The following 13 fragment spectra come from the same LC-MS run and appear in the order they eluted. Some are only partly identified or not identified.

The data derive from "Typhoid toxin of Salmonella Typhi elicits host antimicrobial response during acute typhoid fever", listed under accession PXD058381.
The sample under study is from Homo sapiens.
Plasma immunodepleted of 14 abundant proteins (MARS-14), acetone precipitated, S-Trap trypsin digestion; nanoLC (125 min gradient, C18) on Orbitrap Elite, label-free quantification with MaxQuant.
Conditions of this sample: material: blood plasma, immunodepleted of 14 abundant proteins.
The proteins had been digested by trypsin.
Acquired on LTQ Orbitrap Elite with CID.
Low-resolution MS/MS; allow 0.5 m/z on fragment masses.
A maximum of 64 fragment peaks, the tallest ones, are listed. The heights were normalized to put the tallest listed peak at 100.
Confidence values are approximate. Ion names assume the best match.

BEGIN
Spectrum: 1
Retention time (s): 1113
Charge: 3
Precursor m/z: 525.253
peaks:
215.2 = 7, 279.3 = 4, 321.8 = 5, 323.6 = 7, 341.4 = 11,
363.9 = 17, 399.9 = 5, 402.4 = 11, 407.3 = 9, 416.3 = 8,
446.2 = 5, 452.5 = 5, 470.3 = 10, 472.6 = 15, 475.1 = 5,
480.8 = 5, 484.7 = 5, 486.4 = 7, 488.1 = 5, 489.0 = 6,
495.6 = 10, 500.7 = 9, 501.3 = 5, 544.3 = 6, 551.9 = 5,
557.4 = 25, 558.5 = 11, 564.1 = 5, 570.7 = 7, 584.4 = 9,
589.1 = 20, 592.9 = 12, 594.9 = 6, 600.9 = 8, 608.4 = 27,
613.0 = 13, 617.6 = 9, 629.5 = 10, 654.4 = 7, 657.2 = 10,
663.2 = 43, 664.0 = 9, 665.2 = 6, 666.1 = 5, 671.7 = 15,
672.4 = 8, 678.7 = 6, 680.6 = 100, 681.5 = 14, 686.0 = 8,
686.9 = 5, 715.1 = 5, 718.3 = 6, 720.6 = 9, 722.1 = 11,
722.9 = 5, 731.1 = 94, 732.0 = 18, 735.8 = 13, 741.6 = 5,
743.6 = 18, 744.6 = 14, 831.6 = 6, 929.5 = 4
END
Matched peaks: y_3+ (341.4), y_4+ (470.3), y_5+ (557.4), y_6+ (743.6), y_11++ (680.6), y_12++ (731.1), b_2+ (215.2), b_7+ (831.6), b_7++ (416.3), b_10++ (617.6), y_12-H2O++ (722.1), b_7-H2O++ (407.3), b_10-H2O++ (608.4), y_5+ iso1 (558.5)
Suggested sequence: ITC[Carbamidomethyl]RN[Deamidated]GQWSEPPK
Match probability: 0.90
Alternatives: ITC[Carbamidomethyl]RNGQ[Deamidated]WSEPPK [0.05]
The peaks do not settle the modification site.
Calculated monoisotopic mass: 1572.7355 Da

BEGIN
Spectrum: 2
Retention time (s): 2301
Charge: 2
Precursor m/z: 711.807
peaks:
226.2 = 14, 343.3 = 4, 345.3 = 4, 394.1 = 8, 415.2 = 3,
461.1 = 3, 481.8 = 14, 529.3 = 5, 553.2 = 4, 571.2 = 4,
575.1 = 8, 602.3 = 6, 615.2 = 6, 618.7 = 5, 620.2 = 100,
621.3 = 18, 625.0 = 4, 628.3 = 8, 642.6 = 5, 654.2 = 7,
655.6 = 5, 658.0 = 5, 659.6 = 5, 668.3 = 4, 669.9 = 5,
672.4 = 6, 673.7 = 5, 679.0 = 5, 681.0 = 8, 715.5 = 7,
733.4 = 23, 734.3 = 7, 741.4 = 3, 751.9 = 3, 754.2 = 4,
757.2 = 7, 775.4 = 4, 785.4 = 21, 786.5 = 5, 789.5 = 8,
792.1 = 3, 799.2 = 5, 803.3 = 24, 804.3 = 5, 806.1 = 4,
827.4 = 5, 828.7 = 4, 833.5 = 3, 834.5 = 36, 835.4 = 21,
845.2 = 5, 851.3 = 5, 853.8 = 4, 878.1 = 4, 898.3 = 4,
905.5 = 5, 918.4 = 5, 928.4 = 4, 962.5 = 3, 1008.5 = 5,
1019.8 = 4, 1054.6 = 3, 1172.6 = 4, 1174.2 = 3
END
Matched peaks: y_3+ (394.1), y_5+ (620.2), y_6+ (733.4), y_7+ (834.5), y_8+ (962.5), y_8++ (481.8), b_4+ (461.1), b_7+ (803.3), y_5-H2O+ (602.3), b_5-H2O+ (571.2), b_7-H2O+ (785.4), a_7+ (775.4), y_5+ iso1 (621.3), y_6+ iso1 (734.3), b_7-H2O+ iso1 (786.5), b_7+ iso1 (804.3), y_7+ iso1 (835.4)
Suggested sequence: C[Pyro-carbamidomethyl]MADKTLPEC[Carbamidomethyl]SK
Match probability: 0.70
Alternatives: something else [0.30]

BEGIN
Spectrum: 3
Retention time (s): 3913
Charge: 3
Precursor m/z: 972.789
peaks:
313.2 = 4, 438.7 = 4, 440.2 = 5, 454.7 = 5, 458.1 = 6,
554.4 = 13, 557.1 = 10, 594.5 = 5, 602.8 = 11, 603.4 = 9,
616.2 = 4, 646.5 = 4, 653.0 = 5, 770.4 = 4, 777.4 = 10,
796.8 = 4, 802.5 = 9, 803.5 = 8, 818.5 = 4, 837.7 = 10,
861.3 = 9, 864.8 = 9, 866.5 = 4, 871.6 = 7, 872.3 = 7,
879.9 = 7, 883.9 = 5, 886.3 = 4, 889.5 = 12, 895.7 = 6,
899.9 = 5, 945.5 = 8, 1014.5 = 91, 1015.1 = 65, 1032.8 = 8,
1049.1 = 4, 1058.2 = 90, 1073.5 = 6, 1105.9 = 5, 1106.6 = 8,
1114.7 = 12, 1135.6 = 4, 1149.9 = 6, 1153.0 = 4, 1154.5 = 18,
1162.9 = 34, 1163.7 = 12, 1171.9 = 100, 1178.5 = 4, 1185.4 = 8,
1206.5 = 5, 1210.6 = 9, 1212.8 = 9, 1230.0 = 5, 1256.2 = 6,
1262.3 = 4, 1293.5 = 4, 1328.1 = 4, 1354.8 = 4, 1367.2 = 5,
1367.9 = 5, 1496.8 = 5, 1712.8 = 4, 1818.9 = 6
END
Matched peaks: y_9++ (554.4), y_10++ (602.8), y_17++ (1014.5), y_18++ (1058.2), y_19++ (1114.7), y_20++ (1171.9), b_8+ (802.5), b_9+ (889.5), b_16+ (1712.8), y_7-H2O+ (818.5), y_18-H2O++ (1049.1), b_5-H2O+ (458.1), b_6-H2O+ (557.1), b_12-H2O+ (1178.5), y_14++ or a_9+ (861.3), y_20-H2O++ or y_20-NH3++ (1162.9)
Suggested sequence: [Formyl]-SEGSSVNLSPPLEQC[Carbamidomethyl]VPDRGQQYQGR
Match probability: 0.30
Alternatives: something else [0.70]

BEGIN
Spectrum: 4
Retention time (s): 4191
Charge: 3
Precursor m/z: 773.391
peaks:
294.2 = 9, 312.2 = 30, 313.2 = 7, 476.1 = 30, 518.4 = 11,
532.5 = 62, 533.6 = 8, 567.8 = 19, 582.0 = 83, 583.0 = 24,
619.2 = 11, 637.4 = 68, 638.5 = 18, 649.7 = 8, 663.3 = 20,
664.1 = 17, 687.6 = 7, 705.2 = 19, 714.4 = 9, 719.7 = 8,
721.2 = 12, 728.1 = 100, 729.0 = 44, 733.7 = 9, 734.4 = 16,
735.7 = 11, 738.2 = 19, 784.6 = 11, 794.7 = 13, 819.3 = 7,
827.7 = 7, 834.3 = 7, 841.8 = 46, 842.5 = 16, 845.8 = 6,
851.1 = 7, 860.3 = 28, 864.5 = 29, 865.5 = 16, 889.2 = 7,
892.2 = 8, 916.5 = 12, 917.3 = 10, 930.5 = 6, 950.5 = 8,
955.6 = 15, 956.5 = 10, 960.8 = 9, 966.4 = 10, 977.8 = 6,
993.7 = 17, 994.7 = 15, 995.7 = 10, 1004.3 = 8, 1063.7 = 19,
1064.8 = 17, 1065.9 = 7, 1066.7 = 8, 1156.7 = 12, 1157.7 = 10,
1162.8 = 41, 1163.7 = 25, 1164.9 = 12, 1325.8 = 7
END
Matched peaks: y_2+ (312.2), y_5+ (637.4), y_7+ (864.5), y_8+ (993.7), y_9+ (1156.7), y_14++ (892.2), y_15++ (960.8), y_18+++ (721.2), b_8+ (950.5), b_8++ (476.1), b_9++ (532.5), b_10+ (1162.8), b_10++ (582.0), b_11+ (1325.8), b_11++ (663.3), b_12++ (728.1), b_13++ (784.6), b_14++ (841.8), b_17++ (1004.3), y_2-H2O+ (294.2), y_6-NH3+ (734.4), b_9+ or b_18-H2O++ (1063.7), y_5+ iso1 (638.5), y_7+ iso1 (865.5), y_9+ iso1 (1157.7), b_10+ iso1 (1163.7)
Suggested sequence: [Formyl]-EGAIHREELVYELNPLDHR
Match probability: 0.60
Alternatives: something else [0.40]

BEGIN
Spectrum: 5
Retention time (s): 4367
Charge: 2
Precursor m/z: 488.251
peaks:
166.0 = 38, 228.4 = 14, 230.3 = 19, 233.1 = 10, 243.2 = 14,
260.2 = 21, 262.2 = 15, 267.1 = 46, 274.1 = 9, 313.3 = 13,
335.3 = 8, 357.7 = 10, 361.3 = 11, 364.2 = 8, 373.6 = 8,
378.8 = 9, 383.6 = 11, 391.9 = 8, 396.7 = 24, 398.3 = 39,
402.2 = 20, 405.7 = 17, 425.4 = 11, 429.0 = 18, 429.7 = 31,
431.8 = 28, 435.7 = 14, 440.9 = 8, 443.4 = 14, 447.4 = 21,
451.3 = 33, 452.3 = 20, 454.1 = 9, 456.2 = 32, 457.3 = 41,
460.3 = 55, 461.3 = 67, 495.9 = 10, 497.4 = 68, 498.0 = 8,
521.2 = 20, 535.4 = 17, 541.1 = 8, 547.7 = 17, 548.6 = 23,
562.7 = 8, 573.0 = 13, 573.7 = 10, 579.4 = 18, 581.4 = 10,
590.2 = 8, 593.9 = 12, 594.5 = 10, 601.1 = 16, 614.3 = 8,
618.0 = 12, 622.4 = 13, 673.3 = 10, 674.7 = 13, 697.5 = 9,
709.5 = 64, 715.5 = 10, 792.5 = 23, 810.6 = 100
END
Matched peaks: y_1+ (166.0), y_2+ (267.1), y_6+ (715.5), b_3+ (398.3), b_4+ (497.4), b_5+ (594.5), b_6+ (709.5), b_7+ (810.6), y_3-H2O+ (364.2), b_2-H2O+ (243.2), b_7-H2O+ (792.5), a_2+ (233.1)
Suggested sequence: FLHVPDTF
Match probability: 0.99
Calculated monoisotopic mass: 974.4862 Da
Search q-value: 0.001
Protein: Inter-alpha-trypsin inhibitor heavy chain H2 (ITIH2, P19823)

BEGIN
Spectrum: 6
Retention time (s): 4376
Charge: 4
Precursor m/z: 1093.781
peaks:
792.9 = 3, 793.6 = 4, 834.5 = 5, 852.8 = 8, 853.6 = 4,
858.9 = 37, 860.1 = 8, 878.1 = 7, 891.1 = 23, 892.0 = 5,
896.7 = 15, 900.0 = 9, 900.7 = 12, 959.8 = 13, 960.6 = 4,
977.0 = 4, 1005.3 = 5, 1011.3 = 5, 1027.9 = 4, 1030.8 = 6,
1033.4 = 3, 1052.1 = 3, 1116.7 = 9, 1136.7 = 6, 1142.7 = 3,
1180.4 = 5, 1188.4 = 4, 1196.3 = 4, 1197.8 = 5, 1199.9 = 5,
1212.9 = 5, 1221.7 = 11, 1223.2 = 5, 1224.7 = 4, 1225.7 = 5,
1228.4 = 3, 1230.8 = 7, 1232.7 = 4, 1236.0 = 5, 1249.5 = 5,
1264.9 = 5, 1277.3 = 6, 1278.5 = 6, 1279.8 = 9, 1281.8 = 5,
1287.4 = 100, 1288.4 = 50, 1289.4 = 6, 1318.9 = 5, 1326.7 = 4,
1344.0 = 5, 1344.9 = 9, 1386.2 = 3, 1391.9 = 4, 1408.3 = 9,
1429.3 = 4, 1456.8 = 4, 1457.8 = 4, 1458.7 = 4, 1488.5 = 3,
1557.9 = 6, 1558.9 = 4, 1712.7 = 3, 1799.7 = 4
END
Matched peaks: y_16++ (959.8), y_23++ (1287.4), y_23+++ (858.9), b_15+ (1557.9), b_17++ (900.0), b_36+++ (1279.8), b_17-H2O++ (891.1), y_23-H2O+++ or y_23-NH3+++ (852.8), b_15+ iso1 (1558.9)
Suggested sequence: TPFVTHPGYDTGNGIQLPGTSGQQPSVGQQMIFEEHGFRR isolated at M+1
Match probability: 0.35
Alternatives: TPFVTHPGYDTGN[Deamidated]GIQLPGTSGQQPSVGQQMIFEEHGFRR [0.15]; TPFVTHPGYDTGNGIQLPGTSGQQPSVGQQ[Deamidated]MIFEEHGFRR [0.10]; TPFVTHPGYDTGNGIQLPGTSGQQPSVGQ[Deamidated]QMIFEEHGFRR [0.10]; something else [0.30]

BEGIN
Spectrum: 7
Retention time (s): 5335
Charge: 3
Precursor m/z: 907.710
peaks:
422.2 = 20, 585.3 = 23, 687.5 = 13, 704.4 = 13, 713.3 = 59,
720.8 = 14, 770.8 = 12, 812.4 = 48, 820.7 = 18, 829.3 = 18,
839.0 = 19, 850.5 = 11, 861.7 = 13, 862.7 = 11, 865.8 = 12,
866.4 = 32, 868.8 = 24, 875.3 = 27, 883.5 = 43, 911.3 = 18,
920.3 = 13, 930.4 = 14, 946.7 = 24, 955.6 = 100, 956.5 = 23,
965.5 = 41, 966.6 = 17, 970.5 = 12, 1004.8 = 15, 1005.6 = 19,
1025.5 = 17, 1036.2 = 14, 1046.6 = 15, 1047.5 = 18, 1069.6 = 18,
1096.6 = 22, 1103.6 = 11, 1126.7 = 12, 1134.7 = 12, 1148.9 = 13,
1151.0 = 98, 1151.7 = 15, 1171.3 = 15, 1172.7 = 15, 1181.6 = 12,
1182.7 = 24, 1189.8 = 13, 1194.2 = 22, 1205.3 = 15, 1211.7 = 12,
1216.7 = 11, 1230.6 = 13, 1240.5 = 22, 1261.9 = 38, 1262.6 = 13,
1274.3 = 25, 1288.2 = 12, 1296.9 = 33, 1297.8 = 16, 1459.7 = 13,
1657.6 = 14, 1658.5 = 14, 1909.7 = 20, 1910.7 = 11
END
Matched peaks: y_3+ (422.2), y_4+ (585.3), y_5+ (713.3), y_6+ (812.4), y_7+ (883.5), y_8+ (1046.6), y_10+ (1262.6), y_12++ (770.8), y_20++ (1261.9), b_7+ (866.4), b_8+ (965.5), b_10+ (1181.6), b_12+ (1459.7), b_16+ (1909.7), b_16++ (955.6), b_17++ (1004.8), b_19++ (1151.0), b_20++ (1194.2), b_21++ (1274.3), y_11-H2O++ (704.4), b_14-H2O++ (829.3), b_8+ iso1 (966.6), b_16+ iso1 (1910.7)
Suggested sequence: [Formyl]-GNDDHWIVDTDYDTYAVQYSC[Carbamidomethyl]R
Match probability: 0.60
Alternatives: something else [0.40]

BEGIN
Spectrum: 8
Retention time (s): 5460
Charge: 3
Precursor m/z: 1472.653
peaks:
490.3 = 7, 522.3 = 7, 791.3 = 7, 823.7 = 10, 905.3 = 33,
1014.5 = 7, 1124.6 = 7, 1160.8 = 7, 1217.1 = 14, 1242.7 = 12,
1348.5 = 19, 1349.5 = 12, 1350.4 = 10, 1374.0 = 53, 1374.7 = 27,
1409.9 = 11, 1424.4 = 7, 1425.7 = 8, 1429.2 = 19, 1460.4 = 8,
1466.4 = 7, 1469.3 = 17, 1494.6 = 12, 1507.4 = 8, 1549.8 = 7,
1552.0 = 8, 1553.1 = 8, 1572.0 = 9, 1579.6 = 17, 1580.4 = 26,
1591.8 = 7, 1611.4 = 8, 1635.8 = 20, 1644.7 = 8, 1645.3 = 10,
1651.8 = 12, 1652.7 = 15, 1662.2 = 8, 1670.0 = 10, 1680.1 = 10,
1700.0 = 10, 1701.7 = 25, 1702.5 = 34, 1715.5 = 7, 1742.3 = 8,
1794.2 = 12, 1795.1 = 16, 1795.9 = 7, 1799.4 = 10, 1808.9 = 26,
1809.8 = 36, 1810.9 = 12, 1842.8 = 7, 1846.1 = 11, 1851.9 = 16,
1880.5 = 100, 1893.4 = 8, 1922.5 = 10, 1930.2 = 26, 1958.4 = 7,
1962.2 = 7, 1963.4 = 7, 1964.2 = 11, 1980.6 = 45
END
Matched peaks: y_3+ (490.3), y_6+ (791.3), y_9+ (1124.6), y_11+ (1348.5), y_15+ (1808.9), y_15++ (905.3), y_20++ (1217.1), y_23++ (1374.0), y_25++ (1494.6), y_27++ (1579.6), y_29++ (1701.7), y_31++ (1795.1), y_33++ (1880.5), y_34++ (1930.2), y_35++ (1980.6), b_10+ (1014.5), b_36++ (1964.2), y_30-H2O++ (1742.3), y_32-H2O++ (1842.8), b_16-H2O+ (1652.7), b_26-H2O++ (1425.7), y_32++ or b_18-NH3+ (1851.9), y_11+ iso1 (1349.5), y_15+ iso1 (1809.8)
Suggested sequence: EEVVTVGNSVN[Deamidated]EGLNQPTDDSC[Carbamidomethyl]FDPYTVSHYAVGDEWER
Match probability: 0.15
Alternatives: EEVVTVGNSVNEGLN[Deamidated]QPTDDSC[Carbamidomethyl]FDPYTVSHYAVGDEWER [0.10]; EEVVTVGNSVNEGLNQ[Deamidated]PTDDSC[Carbamidomethyl]FDPYTVSHYAVGDEWER [0.05]; something else [0.70]
The peaks do not settle the modification site.

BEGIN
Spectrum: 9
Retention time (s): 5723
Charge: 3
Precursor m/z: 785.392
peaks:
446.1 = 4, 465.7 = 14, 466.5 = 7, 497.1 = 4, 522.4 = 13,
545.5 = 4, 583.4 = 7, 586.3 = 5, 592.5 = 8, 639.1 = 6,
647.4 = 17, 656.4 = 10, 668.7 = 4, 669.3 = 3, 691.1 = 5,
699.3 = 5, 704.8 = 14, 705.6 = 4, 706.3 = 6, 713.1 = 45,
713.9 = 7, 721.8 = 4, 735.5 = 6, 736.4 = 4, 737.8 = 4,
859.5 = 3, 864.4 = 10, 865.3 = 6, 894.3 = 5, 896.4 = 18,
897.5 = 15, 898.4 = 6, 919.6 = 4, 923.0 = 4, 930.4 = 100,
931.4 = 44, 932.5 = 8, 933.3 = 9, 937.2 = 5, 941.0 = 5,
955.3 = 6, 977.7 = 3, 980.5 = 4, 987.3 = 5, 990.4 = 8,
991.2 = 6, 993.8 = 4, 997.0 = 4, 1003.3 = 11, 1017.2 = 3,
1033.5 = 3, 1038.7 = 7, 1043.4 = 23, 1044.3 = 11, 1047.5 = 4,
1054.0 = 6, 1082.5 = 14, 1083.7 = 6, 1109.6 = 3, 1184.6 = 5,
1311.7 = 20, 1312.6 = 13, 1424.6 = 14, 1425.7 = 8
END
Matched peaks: y_4+ (446.1), y_8+ (930.4), y_8++ (465.7), y_9+ (1043.4), y_9++ (522.4), y_16++ (933.3), b_8+ (896.4), b_9+ (1082.5), b_10++ (592.5), b_11+ (1311.7), b_11++ (656.4), b_12+ (1424.6), b_12++ (713.1), b_17++ (990.4), b_11-H2O++ (647.4), y_8+ iso1 (931.4), y_9+ iso1 (1044.3), b_9+ iso1 (1083.7), b_11+ iso1 (1312.6), b_12+ iso1 (1425.7)
Suggested sequence: [Formyl]-SITC[Carbamidomethyl]IHGVWTQLPQC[Carbamidomethyl]VAIDK
Match probability: 0.75
Alternatives: S[Formyl]ITC[Carbamidomethyl]IHGVWTQLPQC[Carbamidomethyl]VAIDK [0.10]; something else [0.15]
The peaks do not settle the modification site.

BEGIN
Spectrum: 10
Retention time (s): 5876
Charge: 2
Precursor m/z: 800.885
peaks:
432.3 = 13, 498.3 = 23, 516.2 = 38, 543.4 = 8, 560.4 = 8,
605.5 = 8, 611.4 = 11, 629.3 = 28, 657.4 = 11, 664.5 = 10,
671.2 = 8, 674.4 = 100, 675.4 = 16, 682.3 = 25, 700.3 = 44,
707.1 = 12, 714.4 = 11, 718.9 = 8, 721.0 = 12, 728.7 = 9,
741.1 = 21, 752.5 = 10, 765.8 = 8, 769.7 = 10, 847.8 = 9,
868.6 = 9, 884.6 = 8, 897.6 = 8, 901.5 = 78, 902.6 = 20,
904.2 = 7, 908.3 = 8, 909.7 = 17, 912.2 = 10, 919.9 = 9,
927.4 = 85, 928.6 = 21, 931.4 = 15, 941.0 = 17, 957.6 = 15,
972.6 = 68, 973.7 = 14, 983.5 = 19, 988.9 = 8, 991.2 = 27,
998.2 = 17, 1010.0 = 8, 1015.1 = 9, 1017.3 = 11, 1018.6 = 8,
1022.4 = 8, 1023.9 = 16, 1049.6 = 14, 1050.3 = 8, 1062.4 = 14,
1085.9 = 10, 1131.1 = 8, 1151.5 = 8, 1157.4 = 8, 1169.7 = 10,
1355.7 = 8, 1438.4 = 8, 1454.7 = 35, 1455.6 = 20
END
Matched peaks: y_3+ (432.3), y_4+ (560.4), y_5+ (674.4), y_7+ (901.5), y_8+ (972.6), b_4+ (516.2), b_5+ (629.3), b_6+ (700.3), b_8+ (927.4), b_11+ (1355.7), b_12+ (1454.7), y_5-NH3+ (657.4), y_7-NH3+ (884.6), b_4-H2O+ (498.3), b_6-H2O+ (682.3), b_10-H2O+ (1151.5), y_5+ iso1 (675.4), y_7+ iso1 (902.6), b_8+ iso1 (928.6), y_8+ iso1 (973.7), b_12+ iso1 (1455.6)
Suggested sequence: [Formyl]-QEDDLANINQWVK
Match probability: 0.90
Calculated monoisotopic mass: 1599.7529 Da
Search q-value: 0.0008
Protein: Alpha-2-antiplasmin (SERPINF2, P08697)

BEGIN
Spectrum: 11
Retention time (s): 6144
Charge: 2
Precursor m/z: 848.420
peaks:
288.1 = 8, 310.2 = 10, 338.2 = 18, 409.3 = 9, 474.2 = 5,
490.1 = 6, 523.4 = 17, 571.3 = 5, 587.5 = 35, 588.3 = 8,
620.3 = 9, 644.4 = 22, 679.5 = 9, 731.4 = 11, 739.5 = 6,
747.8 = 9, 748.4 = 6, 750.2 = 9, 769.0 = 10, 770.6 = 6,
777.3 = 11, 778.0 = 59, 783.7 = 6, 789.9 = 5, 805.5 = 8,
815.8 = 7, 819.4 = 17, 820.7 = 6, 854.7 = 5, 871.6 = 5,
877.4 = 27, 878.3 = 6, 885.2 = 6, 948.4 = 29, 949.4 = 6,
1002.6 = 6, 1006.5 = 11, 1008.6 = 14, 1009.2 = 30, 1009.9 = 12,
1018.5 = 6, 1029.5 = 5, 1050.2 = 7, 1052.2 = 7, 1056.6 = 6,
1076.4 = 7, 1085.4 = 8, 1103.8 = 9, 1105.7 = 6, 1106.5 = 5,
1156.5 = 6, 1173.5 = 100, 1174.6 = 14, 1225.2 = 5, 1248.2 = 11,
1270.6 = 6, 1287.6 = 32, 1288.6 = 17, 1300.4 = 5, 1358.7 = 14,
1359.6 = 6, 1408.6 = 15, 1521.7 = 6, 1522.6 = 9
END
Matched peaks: y_2+ (288.1), y_3+ (474.2), y_4+ (588.3), y_6+ (877.4), y_7+ (948.4), y_8+ (1076.4), y_9+ (1173.5), y_9++ (587.5), y_10+ (1287.6), y_10++ (644.4), y_11+ (1358.7), y_13++ (778.0), b_3+ (338.2), b_4+ (409.3), b_5+ (523.4), b_6+ (620.3), b_7+ (748.4), b_8+ (819.4), b_12+ (1408.6), b_13+ (1521.7), y_4-NH3+ (571.3), y_9-NH3+ (1156.5), y_10-NH3+ (1270.6), y_13-H2O++ (769.0), b_7-NH3+ (731.4), a_3+ (310.2), y_6+ iso1 (878.3), y_7+ iso1 (949.4), y_9+ iso1 (1174.6), y_10+ iso1 (1288.6), y_11+ iso1 (1359.6)
Suggested sequence: [Formyl]-LPVANPQAC[Carbamidomethyl]ENWLR
Match probability: 0.90
Calculated monoisotopic mass: 1694.8199 Da
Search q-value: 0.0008
Protein: Complement C1r subcomponent (C1R, P00736)

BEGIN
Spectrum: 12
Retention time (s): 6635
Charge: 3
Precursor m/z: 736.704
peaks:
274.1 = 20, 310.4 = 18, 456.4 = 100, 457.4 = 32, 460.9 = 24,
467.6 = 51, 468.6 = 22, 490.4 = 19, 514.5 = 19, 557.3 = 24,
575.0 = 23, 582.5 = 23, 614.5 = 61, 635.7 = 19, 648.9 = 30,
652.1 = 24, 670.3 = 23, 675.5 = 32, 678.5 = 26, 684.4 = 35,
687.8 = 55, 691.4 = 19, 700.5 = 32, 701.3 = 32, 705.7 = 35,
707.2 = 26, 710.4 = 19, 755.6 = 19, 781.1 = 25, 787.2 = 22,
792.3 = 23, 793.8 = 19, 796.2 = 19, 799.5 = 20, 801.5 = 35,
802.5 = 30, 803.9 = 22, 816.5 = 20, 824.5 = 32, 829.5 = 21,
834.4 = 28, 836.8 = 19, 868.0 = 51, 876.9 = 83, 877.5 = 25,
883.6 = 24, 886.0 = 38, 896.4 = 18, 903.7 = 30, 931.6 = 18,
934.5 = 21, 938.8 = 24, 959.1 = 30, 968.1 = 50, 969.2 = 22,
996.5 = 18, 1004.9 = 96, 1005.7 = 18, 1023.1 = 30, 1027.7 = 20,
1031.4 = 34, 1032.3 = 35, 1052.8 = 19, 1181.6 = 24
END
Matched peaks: y_4+ (456.4), y_5+ (557.3), y_6+ (614.5), y_9+ (1027.7), y_9++ (514.5), y_12++ (687.8), y_17++ (903.7), y_18++ (968.1), b_2+ (274.1), b_4+ (490.4), b_8+ (834.4), b_11+ (1181.6), b_12++ (684.4), b_16++ (876.9), b_19++ (1031.4), y_7-H2O+ (710.4), b_11-H2O++ (582.5), b_12-H2O++ (675.5), b_16-H2O++ (868.0), y_15++ or b_8-H2O+ (816.5), y_4+ iso1 (457.4)
Suggested sequence: SWESSSGIAEFWINGTPLVK
Match probability: 0.99
Calculated monoisotopic mass: 2207.0899 Da
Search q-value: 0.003
Protein: Serum amyloid P-component (APCS, P02743)

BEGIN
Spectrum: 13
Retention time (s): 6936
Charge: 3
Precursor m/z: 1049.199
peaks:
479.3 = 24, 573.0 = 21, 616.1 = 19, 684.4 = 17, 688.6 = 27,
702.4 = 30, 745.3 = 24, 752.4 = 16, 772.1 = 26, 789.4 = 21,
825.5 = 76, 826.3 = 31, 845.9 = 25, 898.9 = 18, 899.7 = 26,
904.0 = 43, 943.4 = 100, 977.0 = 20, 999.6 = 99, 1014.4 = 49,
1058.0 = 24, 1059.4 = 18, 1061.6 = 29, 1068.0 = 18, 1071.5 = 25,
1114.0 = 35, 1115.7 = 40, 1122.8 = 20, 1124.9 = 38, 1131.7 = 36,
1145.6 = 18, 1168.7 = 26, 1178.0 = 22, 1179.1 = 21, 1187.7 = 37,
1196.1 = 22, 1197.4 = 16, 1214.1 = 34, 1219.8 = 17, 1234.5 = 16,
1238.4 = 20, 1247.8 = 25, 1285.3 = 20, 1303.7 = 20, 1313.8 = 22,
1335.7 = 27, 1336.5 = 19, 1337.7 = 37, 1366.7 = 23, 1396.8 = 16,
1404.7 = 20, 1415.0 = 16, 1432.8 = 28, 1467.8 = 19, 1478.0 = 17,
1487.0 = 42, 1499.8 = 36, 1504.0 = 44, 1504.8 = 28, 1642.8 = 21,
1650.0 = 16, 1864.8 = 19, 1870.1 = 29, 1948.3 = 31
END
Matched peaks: y_10+ (1131.7), y_13+ (1432.8), y_15+ (1642.8), y_20++ (1115.7), b_6+ (688.6), b_11+ (1303.7), b_13+ (1504.0), b_13++ (752.4), b_19++ (1058.0), b_20++ (1114.0), b_24++ (1335.7), y_12-H2O+ (1313.8), b_13+ iso1 (1504.8)
Suggested sequence: [Formyl]-SILQMSLDHHIVTPLTSLVIENEAGDER
Match probability: 0.30
Alternatives: something else [0.70]